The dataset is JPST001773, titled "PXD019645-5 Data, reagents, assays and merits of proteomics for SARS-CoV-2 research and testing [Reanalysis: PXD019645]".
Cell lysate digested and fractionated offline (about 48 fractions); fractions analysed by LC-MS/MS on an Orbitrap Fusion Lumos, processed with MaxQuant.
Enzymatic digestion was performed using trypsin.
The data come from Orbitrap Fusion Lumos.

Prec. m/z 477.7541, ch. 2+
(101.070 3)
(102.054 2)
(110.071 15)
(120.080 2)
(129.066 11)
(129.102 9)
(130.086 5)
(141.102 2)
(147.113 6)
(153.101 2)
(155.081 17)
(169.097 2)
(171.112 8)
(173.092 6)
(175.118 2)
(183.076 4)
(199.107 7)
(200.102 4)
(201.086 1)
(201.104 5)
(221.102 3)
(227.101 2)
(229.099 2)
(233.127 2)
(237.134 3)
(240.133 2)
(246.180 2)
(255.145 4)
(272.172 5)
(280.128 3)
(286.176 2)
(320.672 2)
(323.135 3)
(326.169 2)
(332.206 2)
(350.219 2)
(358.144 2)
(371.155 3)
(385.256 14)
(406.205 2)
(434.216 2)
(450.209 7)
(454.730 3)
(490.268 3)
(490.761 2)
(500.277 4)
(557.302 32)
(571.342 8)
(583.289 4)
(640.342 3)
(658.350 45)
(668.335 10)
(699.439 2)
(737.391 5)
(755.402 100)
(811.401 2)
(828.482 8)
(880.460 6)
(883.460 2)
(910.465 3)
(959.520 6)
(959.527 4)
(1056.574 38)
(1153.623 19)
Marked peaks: 101.070: a2+, 129.066: b2+, 141.102: internal-AP-CO, 169.097: internal-AP, 171.112: internal-PT-CO, 175.118: y1+, 199.107: internal-PT, 200.102: b3+, 255.145: y2-NH3+, 272.172: y2+, 320.672: y6-H2O++, 326.169: internal-DLP, 371.155: internal-PTGD, 385.256: y3+, 500.277: y4+, 557.302: y5+, 640.342: y6-H2O+, 658.350: y6+, 737.391: y7-H2O+, 755.402: y7+, 883.460: y9+
Peptide: AGAPTGDLPR
Reliability: 99%
Not ruled out: none found
Formula: C40H67N13O14
Theoretical neutral mass: 953.4930 Da
Precursor error: +0.6 ppm
Matched intensity: 53%
Backbone bonds with an ion: 9 of 9
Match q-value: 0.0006
Residues the ladder does not order: none